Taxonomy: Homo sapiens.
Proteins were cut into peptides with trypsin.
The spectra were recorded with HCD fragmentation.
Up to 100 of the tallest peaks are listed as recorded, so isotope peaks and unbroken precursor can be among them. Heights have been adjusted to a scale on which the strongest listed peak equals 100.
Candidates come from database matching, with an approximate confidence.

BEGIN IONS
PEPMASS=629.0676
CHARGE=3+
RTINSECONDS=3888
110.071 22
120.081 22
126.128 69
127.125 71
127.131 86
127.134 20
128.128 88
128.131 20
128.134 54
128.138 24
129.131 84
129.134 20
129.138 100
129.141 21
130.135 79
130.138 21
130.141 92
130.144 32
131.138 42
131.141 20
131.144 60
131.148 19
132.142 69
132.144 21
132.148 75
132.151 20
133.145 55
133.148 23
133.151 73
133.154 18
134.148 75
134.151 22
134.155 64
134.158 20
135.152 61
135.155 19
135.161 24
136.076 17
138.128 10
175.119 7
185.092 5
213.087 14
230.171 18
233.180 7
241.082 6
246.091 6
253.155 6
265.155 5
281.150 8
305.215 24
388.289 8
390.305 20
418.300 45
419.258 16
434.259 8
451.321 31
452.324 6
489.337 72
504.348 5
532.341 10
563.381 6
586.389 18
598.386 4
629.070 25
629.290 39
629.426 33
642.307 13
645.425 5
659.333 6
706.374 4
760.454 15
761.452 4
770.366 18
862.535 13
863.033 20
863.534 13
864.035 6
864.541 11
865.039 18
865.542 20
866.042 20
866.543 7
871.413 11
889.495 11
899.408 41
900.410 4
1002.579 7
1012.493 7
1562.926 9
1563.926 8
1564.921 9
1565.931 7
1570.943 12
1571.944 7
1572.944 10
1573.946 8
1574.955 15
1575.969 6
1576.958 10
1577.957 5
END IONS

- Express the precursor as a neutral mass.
  1884.181 Da, from (m/z − 1.00728) × 3.

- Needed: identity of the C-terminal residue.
  Lysine, K.

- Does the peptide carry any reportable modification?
  Yes, namely a TMTpro tag on the N-terminus, a TMTpro tag on K7 and a TMTpro tag on K8.

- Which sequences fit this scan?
  #1 (tmtpro)-NILDELK(tmtpro)K(tmtpro) (confidence 90%)
#2 (tmtpro)-NILDEIK(tmtpro)K(tmtpro) (confidence 10%)
The I/L forms fit the peaks equally well.

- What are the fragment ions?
  - 451.321: y1
- 563.381: y4++
- 419.258: b1
- 532.341: b2
- 645.425: b3
- 760.454: b4
- 889.495: b5
- 1002.579: b6
- 504.348: a2
- 629.070: prec+++
- 305.215: cleaved tag
- 126.128: tag reporter
- 127.125: tag reporter
- 127.131: tag reporter
- 127.134: tag reporter
- 128.128: tag reporter
- 128.131: tag reporter
- 128.134: tag reporter
- 128.138: tag reporter
- 129.131: tag reporter
- 129.134: tag reporter
- 129.138: tag reporter
- 129.141: tag reporter
- 130.135: tag reporter
- 130.138: tag reporter
- 130.141: tag reporter
- 130.144: tag reporter
- 131.138: tag reporter
- 131.141: tag reporter
- 131.144: tag reporter
- 131.148: tag reporter
- 132.142: tag reporter
- 132.144: tag reporter
- 132.148: tag reporter
- 132.151: tag reporter
- 133.145: tag reporter
- 133.148: tag reporter
- 133.151: tag reporter
- 133.154: tag reporter
- 134.148: tag reporter
- 134.151: tag reporter
- 134.155: tag reporter
- 134.158: tag reporter
- 135.152: tag reporter
- 135.155: tag reporter
- 135.161: tag reporter
- 452.324: y1 isotope
- 761.452: b4 isotope

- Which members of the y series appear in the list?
  y1 and y4.

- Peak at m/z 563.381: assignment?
  The m/z 563.381 peak is y4++, meaning the last 4 residues (ELKK), charge 2+.